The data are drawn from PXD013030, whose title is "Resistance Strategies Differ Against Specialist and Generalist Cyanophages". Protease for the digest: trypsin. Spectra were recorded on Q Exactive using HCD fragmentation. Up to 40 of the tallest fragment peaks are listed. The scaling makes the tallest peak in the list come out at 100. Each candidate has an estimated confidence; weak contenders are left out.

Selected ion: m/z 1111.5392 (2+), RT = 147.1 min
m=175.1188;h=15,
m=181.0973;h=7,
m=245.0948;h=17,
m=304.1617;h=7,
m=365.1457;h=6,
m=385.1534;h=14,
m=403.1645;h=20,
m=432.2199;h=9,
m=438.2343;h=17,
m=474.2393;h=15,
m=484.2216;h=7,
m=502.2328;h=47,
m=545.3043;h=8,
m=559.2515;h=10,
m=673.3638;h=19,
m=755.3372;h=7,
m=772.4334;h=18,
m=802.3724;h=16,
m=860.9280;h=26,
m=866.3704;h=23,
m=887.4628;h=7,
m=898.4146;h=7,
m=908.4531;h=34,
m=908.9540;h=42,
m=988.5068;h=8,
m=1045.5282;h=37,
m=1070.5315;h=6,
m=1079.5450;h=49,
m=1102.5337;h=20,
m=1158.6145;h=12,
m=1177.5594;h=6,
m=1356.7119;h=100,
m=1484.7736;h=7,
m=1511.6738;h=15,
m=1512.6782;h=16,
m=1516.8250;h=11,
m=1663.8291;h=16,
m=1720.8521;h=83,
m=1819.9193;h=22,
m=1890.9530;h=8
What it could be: none found
Neutral mass: 2221.064 Da